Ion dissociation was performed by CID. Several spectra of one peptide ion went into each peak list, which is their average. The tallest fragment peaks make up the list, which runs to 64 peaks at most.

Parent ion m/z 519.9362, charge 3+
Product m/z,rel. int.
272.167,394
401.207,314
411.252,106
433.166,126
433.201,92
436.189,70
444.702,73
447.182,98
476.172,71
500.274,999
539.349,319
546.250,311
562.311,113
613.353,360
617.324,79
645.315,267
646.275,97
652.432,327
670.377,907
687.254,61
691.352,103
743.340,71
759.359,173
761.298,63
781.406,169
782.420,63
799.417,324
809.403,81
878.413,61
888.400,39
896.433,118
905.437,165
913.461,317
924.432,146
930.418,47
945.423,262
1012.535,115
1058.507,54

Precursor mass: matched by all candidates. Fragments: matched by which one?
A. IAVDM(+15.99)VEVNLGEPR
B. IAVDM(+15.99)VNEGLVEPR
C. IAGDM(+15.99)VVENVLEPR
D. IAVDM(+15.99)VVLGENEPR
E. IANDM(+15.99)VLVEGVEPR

Best fit: B
Matches (b and y ions) = 6 for A, 14 for B, 4 for C, 6 for D and 4 for E.

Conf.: 0.99
Identified fragments:
272.167  y2
401.207  y3
433.166  int. AVDM(+15.99)
476.172  int. DM(+15.99)VN
500.274  y4
546.250  b5
613.353  y5
617.324  a6
645.315  b6
670.377  y6
759.359  b7
781.406  y7-H2O
782.420  y7-H2O M+1
799.417  y7
888.400  b8
896.433  y8-NH3
913.461  y8
945.423  b9
1012.535  y9
1058.507  b10